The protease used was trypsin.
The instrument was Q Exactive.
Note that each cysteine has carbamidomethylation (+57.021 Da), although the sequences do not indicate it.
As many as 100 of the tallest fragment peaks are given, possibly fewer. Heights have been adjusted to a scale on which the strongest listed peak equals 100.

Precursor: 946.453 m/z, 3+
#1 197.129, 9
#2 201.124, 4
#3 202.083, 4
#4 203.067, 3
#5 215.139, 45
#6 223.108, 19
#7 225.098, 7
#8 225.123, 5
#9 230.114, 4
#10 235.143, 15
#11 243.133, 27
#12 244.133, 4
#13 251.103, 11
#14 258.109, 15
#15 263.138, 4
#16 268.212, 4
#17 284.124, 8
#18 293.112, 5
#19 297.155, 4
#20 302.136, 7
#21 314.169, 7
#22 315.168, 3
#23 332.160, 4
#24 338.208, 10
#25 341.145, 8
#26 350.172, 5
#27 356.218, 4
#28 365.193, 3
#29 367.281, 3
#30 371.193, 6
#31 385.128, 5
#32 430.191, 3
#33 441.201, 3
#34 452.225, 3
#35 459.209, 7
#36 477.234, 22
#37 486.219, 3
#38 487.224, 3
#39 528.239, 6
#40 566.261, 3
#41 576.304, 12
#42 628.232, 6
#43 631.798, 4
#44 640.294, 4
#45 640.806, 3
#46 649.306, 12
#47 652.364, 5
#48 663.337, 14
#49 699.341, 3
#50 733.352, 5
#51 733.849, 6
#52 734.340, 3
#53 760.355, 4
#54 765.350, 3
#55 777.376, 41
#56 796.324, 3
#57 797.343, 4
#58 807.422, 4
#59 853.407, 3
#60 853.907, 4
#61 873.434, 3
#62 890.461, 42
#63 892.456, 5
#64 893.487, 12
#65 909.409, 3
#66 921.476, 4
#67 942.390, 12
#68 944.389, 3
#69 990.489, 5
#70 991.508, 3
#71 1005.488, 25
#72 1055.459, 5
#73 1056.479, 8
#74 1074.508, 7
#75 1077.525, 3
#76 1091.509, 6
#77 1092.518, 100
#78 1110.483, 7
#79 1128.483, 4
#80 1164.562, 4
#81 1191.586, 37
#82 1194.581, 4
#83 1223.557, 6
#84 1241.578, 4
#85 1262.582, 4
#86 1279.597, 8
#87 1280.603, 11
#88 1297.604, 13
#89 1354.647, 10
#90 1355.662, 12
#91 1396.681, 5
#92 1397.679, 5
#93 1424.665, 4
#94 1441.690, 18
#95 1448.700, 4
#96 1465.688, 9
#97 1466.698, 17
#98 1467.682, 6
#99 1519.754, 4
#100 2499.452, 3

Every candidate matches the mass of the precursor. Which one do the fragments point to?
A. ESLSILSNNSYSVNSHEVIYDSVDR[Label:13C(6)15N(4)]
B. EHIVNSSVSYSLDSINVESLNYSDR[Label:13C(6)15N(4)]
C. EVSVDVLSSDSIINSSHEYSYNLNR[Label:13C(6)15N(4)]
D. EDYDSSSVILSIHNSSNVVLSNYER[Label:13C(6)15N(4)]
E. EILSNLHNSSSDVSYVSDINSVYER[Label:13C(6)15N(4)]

Selected: E, EILSNLHNSSSDVSYVSDINSVYER[Label:13C(6)15N(4)]. Count of matched b and y ions: 1 for A, 6 for B, 1 for C, 6 for D and 21 for E.

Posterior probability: 0.99
Marked peaks: int LS at 201.124 | int SN at 202.083 | int SD at 203.067 | a2 at 215.139 | int SY-CO at 223.108 | b2-H2O at 225.123 | y3-H2O^2 at 230.114 | int YV-CO at 235.143 | b2 at 243.133 | int SY at 251.103 | int YV at 263.138 | int SDV-H2O at 284.124 | int YE at 293.112 | int LSN-H2O at 297.155 | int SDV at 302.136 | y2 at 314.169 | int LSN at 315.168 | int VSY-H2O at 332.160 | b3-H2O at 338.208 | int VSY at 350.172 | b3 at 356.218 | int NLH at 365.193 | int SDIN at 430.191 | int SNLH at 452.225 | y3 at 477.234 | y4 at 576.304 | b12-H2O^2 at 640.294 | b12^2 at 649.306 | b6-H2O at 652.364 | y5 at 663.337 | b14-H2O^2 at 733.352 | b14-NH3^2 at 733.849 | y6-NH3 at 760.355 | y6 at 777.376 | b7 at 807.422 | b16^2 at 873.434 | y7 at 890.461 | a8 at 893.487 | b8 at 921.476 | b9-H2O at 990.489 | y8 at 1005.488 | y9-H2O at 1074.508 | b10-H2O at 1077.525 | y9 at 1092.518 | b11-H2O at 1164.562 | y10 at 1191.586 | y22^2 at 1241.578 | b23^2 at 1262.582 | b12-H2O at 1279.597 | b12-H2O iso1 at 1280.603 | b12 at 1297.604 | y11 at 1354.647 | b13 at 1396.681 | b13 iso1 at 1397.679 | y12-NH3 at 1424.665 | y12 at 1441.690 | b14-H2O at 1465.688 | b14-NH3 at 1466.698